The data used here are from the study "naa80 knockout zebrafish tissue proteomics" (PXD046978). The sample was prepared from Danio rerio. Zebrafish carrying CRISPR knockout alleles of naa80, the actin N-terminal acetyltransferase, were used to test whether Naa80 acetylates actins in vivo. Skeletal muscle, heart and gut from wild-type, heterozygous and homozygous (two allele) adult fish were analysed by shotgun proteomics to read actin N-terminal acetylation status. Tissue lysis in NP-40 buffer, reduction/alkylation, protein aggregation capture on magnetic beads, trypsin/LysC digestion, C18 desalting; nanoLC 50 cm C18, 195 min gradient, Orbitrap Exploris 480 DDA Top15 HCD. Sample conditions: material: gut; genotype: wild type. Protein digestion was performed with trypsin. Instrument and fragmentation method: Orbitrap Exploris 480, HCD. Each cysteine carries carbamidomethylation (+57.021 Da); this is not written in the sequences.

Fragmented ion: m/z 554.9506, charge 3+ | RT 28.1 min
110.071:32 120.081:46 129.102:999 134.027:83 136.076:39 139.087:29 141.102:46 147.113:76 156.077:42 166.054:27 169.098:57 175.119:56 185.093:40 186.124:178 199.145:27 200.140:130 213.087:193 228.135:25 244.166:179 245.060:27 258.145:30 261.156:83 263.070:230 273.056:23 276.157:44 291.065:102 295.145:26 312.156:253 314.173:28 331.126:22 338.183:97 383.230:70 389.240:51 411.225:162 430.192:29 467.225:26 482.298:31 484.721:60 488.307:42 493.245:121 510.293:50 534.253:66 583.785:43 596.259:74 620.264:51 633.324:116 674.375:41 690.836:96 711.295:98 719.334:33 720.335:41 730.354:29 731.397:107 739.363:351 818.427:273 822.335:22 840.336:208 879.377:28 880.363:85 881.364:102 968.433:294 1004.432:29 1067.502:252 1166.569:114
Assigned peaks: 175.119 (y1 +R), 338.183 (y2 +Y), 467.225 (y3 +E), 711.295 (y5 +DE), 840.336 (y6 +E), 968.433 (y7 +K), 484.721 (y7 2+), 1067.502 (y8 +V), 534.253 (y8 2+), 1166.569 (y9 +V), 583.785 (y9 2+), 633.324 (y10 2+ +V), 690.836 (y11 2+ +D), 739.363 (y12 2+ +P), 493.245 (y12 3+), 186.124 (b2 +GK), 822.335 (y6-H2O), 730.354 (y12-H2O 2+), 169.098 (b2-NH3), 312.156 (int PDV), 314.173 (int DVV), 411.225 (int PDVV), 510.293 (int PDVVV), 136.076 (Imm-Y)
Candidates, best first:
- GKPDVVVKEDEEYR 99%
Precursor error: +2.3 ppm; Intensity explained: 44%; Bond coverage: 11 of 13; Species: Danio rerio; Residues the ladder does not order: G1-K2, D10-E11